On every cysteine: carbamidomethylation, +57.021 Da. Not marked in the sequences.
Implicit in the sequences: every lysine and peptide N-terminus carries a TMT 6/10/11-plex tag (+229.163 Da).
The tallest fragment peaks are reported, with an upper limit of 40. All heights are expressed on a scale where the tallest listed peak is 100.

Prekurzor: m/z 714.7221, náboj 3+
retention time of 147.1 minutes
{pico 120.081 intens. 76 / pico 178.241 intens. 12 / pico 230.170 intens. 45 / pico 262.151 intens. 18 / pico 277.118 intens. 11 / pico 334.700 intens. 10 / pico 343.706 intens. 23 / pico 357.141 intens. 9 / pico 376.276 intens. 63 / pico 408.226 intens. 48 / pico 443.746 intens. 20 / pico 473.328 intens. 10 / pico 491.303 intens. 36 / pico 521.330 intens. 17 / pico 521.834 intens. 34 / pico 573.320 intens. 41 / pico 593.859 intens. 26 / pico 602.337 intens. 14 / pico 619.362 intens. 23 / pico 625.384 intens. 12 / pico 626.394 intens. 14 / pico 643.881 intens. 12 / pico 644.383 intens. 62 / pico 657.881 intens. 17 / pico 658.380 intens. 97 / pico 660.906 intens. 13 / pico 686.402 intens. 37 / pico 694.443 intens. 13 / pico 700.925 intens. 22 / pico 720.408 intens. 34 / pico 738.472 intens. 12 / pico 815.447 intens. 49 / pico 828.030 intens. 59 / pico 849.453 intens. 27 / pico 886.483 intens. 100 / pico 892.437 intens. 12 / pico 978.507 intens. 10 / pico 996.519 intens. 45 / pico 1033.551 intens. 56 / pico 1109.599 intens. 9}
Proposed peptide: AANSLEAFIFETQDK
Confidence: 99%
Chemical formula: C91[13C]8H154N20[15N]2O30
Calculated mass: 2141.1410 Da
Backbone bonds with an ion: 11 of 14
Protein: Hypoxia up-regulated protein 1 (HYOU1, A0ABI7ZPE1)
Protein positions: 739-753
Taxon: Felis catus
What each peak is:
{pico 120.081 intens. 76 = Imm-F / pico 178.241 intens. 12 = unassigned / pico 230.170 intens. 45 = tag ion / pico 262.151 intens. 18 = unassigned / pico 277.118 intens. 11 = internal-FE / pico 334.700 intens. 10 = unassigned / pico 343.706 intens. 23 = unassigned / pico 357.141 intens. 9 = unassigned / pico 376.276 intens. 63 = y1 / pico 408.226 intens. 48 = internal-FIF / pico 443.746 intens. 20 = unassigned / pico 473.328 intens. 10 = unassigned / pico 491.303 intens. 36 = y2 / pico 521.330 intens. 17 = unassigned / pico 521.834 intens. 34 = unassigned / pico 573.320 intens. 41 = b4 / pico 593.859 intens. 26 = unassigned / pico 602.337 intens. 14 = y3-NH3 / pico 619.362 intens. 23 = y3 / pico 625.384 intens. 12 = unassigned / pico 626.394 intens. 14 = unassigned / pico 643.881 intens. 12 = unassigned / pico 644.383 intens. 62 = unassigned / pico 657.881 intens. 17 = unassigned / pico 658.380 intens. 97 = unassigned / pico 660.906 intens. 13 = unassigned / pico 686.402 intens. 37 = b5 / pico 694.443 intens. 13 = unassigned / pico 700.925 intens. 22 = unassigned / pico 720.408 intens. 34 = y4 / pico 738.472 intens. 12 = unassigned / pico 815.447 intens. 49 = b6 / pico 828.030 intens. 59 = unassigned / pico 849.453 intens. 27 = y5 / pico 886.483 intens. 100 = b7 / pico 892.437 intens. 12 = unassigned / pico 978.507 intens. 10 = y6-H2O / pico 996.519 intens. 45 = y6 / pico 1033.551 intens. 56 = b8 / pico 1109.599 intens. 9 = y7}

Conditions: The sample was sourced from Felis catus. The sample: material: kidney medulla. Proteolytic enzyme: trypsin. MS used: Orbitrap Fusion Lumos.